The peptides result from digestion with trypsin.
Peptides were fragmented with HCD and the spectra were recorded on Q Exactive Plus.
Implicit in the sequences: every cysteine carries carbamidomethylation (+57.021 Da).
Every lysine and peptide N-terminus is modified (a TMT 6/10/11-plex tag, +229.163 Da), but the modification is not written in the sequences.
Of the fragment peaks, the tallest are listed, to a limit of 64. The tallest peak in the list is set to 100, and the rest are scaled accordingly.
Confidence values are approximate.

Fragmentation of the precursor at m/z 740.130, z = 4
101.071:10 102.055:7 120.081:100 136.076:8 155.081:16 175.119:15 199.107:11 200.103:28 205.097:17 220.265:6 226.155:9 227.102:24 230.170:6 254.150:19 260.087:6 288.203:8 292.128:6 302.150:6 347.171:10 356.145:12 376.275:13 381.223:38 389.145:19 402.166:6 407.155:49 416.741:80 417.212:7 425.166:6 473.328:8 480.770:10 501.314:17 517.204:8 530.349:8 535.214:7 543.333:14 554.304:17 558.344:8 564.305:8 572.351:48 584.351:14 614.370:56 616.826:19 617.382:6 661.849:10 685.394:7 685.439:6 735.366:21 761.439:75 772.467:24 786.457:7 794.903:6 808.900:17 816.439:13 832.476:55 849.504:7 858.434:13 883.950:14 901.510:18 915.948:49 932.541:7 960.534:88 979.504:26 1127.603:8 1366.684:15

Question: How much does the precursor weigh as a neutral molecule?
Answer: 2956.491 Da [(m/z − 1.00728) × 4].

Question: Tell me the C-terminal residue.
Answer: R = arginine.

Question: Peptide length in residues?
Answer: Peptide length = 24 residues.

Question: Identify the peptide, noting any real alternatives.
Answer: {"TLNIN[+0.9840]GVEHNM[+15.9949]FVDPEESLANVLR": "good"}

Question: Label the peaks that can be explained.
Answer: {"y1": 175.119, "y2": 288.203, "y4": 501.314, "y5": 572.351, "y6": 685.439, "y7": 772.467, "y8": 901.510, "y10": 1127.603, "y10 2+": 564.305, "b3": 558.344, "b5": 786.457, "b10 2+": 661.849, "b11 2+": 735.366, "b12 2+": 808.900, "b13 2+": 858.434, "b14 2+": 915.948, "a3": 530.349, "int. PEE": 356.145, "immonium E": 102.055, "immonium F": 120.081, "cleaved tag": 230.170}

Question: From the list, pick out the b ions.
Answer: b3, b5, b10, b11, b12, b13 and b14.

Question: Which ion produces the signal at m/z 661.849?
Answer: The peak at m/z 661.849 is b10 2+: the first 10 residues (TLNINGVEHN), charge 2+.